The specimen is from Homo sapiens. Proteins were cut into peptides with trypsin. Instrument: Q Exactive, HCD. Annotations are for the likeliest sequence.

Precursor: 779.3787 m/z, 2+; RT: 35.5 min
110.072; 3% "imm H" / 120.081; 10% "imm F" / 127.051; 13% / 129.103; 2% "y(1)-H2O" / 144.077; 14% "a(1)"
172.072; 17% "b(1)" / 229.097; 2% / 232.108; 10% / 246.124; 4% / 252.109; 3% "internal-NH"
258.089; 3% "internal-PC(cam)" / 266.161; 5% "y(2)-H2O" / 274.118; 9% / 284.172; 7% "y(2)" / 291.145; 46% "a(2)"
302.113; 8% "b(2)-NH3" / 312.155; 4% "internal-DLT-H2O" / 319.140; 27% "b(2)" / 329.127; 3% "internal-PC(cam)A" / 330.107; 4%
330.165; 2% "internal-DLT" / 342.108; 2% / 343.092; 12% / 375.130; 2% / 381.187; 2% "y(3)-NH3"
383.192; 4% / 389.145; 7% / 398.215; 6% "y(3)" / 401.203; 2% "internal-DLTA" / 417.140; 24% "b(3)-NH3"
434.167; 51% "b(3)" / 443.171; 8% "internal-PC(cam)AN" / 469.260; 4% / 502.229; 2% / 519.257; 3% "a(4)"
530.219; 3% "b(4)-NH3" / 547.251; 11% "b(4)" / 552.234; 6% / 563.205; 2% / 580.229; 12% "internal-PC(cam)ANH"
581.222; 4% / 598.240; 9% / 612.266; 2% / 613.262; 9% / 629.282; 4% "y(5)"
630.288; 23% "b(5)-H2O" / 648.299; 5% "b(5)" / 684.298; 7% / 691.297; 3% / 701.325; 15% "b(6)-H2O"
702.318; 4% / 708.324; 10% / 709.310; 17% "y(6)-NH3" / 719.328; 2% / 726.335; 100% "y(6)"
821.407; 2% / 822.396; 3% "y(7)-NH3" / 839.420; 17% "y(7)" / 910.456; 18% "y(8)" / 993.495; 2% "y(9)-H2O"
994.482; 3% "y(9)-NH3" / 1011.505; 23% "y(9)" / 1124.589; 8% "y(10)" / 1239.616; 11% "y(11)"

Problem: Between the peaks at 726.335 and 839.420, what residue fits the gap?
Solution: The gap equals 113.085 and corresponds to leucine or isoleucine (L/I), which has a residue mass of 113.084.

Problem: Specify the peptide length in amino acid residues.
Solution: Residue count: 13.

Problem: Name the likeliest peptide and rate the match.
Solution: (cam)-NFDLTAIPC(cam)ANHK
Est. probability: 90%
Other contenders: -

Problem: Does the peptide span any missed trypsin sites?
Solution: There are none.

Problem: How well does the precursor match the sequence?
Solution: m/z (calc) = 779.3776; error = +1.5 ppm.

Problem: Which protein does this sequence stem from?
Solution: Acetyl-CoA carboxylase 1 (ACACA, Q13085), residues 1388 to 1400.